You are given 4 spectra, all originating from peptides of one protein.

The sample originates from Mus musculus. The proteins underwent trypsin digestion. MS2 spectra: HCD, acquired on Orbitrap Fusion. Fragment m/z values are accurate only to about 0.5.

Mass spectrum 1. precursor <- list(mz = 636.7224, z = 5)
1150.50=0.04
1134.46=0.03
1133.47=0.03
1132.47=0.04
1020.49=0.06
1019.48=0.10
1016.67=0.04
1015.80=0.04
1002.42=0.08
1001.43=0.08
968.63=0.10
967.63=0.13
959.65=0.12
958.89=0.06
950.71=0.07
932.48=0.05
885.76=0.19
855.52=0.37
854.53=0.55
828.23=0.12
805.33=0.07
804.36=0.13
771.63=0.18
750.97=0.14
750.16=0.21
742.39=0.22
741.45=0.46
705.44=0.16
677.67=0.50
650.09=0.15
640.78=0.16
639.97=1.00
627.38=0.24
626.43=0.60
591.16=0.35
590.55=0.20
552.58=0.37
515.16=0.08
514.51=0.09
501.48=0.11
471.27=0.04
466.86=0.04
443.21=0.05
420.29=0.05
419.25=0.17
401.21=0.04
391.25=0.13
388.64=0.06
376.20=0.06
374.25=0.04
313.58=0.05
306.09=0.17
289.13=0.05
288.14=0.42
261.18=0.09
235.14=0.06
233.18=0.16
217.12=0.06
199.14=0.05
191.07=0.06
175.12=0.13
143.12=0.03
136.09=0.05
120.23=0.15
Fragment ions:
| m/z | ion |
|---|---|
| 175.12 | y1 +R |
| 650.09 | y12²⁺ |
| 771.63 | y14²⁺ +NE |
| 828.23 | y15²⁺ +L |
| 552.58 | y15³⁺ |
| 885.76 | y16²⁺ +D |
| 639.97 | y17³⁺ +F |
| 1015.80 | y18²⁺ +L |
| 677.67 | y18³⁺ |
| 750.16 | y20³⁺ +SM |
| 235.14 | b2 +SF |
| 306.09 | b3 +A |
| 443.21 | b4 +H |
| 804.36 | b7 +FDV |
| 466.86 | b8²⁺ +Q |
| 1019.48 | b9 +S |
| 1150.50 | b10 +M |
| 217.12 | b2-H2O |
| 288.14 | b3-H2O |
| 1001.43 | b9-H2O |
| 1132.47 | b10-H2O |
| 120.23 | F immonium |
| 805.33 | b7 13C |
| 1020.49 | b9 13C |
Best match: SFAHFDVQSMLFDLNEAAANRVSVAQRR (firm)

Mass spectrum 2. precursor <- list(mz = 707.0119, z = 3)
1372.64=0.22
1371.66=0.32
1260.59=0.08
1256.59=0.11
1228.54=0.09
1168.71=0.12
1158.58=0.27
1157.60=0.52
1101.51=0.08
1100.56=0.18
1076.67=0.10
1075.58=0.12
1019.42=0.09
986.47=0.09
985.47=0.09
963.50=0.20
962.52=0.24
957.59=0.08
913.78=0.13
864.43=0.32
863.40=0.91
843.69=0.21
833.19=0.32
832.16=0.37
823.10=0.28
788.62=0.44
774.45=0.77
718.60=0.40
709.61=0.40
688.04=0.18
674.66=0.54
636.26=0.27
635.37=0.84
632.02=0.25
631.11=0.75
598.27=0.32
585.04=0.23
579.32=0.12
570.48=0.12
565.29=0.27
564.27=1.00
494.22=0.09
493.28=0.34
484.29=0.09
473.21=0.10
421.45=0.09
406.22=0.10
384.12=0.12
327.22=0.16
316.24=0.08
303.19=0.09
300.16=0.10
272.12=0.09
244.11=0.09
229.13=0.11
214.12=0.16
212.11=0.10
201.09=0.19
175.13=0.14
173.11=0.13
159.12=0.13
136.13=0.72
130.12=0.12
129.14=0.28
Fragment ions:
| m/z | ion |
|---|---|
| 175.13 | y1 +R |
| 303.19 | y3 +GA |
| 406.22 | y4 +C |
| 493.28 | y5 +S |
| 635.37 | y7 +AA |
| 863.40 | y9 +DL |
| 962.52 | y10 +V |
| 1019.42 | y11 +G |
| 774.45 | b6 |
| 985.47 | b8 +PN |
| 1100.56 | b9 +D |
| 1157.60 | b10 +G |
| 579.32 | b10²⁺ |
| 1256.59 | b11 +V |
| 1371.66 | b12 +D |
| 229.13 | y2-NH3 |
| 570.48 | b10-H2O²⁺ |
| 957.59 | a8 |
| 564.27 | y6 or b4 |
| 136.13 | Y immonium |
| 494.22 | y5 13C |
| 636.26 | y7 13C |
| 864.43 | y9 13C |
| 1101.51 | b9 13C |
| 1158.58 | b10 13C |
| 1372.64 | b12 13C |
Best match: (ac)-TTYRPLPNDGVDLAASCGAR (firm)

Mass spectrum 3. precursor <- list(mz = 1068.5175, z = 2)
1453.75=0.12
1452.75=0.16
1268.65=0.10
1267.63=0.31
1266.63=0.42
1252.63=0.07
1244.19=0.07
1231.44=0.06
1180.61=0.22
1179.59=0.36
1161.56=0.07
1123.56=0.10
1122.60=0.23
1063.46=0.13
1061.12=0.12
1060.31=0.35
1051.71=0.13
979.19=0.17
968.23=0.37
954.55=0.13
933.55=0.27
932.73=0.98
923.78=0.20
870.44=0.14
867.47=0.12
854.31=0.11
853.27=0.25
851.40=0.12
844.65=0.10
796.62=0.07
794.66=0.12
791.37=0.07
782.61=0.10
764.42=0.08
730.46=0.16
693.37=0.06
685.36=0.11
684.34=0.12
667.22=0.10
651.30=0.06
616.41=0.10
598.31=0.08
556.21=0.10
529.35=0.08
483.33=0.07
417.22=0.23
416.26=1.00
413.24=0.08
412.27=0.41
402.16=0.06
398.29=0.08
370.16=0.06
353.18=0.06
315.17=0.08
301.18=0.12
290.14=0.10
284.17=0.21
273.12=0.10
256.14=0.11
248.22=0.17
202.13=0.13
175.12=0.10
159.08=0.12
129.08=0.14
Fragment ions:
| m/z | ion |
|---|---|
| 248.22 | y2 +TK |
| 416.26 | y4 +PA |
| 529.35 | y5 +L |
| 616.41 | y6 +S |
| 730.46 | y7 +N |
| 867.47 | y8 +H |
| 954.55 | y9 +S |
| 1122.60 | y11 +PA |
| 1179.59 | y12 +G |
| 1266.63 | y13 +S |
| 1452.75 | y14 +W |
| 932.73 | y17²⁺ +PWQ |
| 968.23 | y18²⁺ +A |
| 202.13 | b2 +SN |
| 273.12 | b3 +A |
| 370.16 | b4 +P |
| 556.21 | b5 +W |
| 684.34 | b6 +Q |
| 870.44 | b7 +W |
| 129.08 | y1-H2O |
| 301.18 | y3-H2O |
| 398.29 | y4-H2O |
| 598.31 | y6-H2O |
| 1161.56 | y12-H2O |
| 256.14 | b3-NH3 |
| 353.18 | b4-NH3 |
| 667.22 | b6-NH3 |
| 853.27 | b7-NH3 |
| 1252.63 | b12-NH3 |
| 159.08 | W immonium |
| 417.22 | y4 13C |
| 854.31 | b7-NH3 13C |
| 1123.56 | y11 13C |
| 1180.61 | y12 13C |
| 1267.63 | y13 13C |
| 1453.75 | y14 13C |
Best match: SNAPWQWSGPASHNSLPATK (firm)

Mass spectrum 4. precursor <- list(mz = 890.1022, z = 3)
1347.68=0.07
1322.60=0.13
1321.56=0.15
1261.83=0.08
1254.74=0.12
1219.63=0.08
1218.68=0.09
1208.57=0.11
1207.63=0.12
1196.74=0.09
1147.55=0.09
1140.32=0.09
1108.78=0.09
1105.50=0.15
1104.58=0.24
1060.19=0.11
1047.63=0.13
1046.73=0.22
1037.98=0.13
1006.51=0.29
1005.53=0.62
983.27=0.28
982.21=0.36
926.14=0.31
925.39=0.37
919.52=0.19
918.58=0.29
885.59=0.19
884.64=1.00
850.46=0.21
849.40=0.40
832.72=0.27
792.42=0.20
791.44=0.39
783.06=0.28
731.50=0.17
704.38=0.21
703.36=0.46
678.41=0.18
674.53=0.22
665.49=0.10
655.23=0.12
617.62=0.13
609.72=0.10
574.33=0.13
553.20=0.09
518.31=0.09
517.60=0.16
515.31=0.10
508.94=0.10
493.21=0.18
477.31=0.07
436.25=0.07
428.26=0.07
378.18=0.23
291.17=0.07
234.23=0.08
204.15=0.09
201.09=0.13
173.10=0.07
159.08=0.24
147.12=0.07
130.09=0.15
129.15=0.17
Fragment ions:
| m/z | ion |
|---|---|
| 147.12 | y1 +K |
| 204.15 | y2 +G |
| 291.17 | y3 +S |
| 378.18 | y4 +S |
| 493.21 | y5 +D |
| 703.36 | y7 +PI |
| 918.58 | y9 +NT |
| 1005.53 | y10 +S |
| 1104.58 | y11 +V |
| 1207.63 | y12 +C |
| 1321.56 | y13 +N |
| 515.31 | b4 |
| 678.41 | b5 +Y |
| 791.44 | b6 +L |
| 1147.55 | b9 +KDL |
| 574.33 | b9²⁺ |
| 1218.68 | b10 +A |
| 1347.68 | b11 +E |
| 674.53 | b11²⁺ |
| 731.50 | b12²⁺ +N |
| 783.06 | b13²⁺ +C |
| 832.72 | b14²⁺ +V |
| 1261.83 | b23²⁺ |
| 129.15 | y1-H2O |
| 704.38 | y7 13C |
| 792.42 | b6 13C |
| 1006.51 | y10 13C |
| 1105.50 | y11 13C |
| 1208.57 | y12 13C |
| 1219.63 | b10 13C |
| 1322.60 | y13 13C |
Best match: TRQEYLKDLAENCVSNTPIDSSGK (firm)

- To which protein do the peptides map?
  Signal-induced proliferation-associated 1-like protein 3 (Sipa1l3, G3X9J0).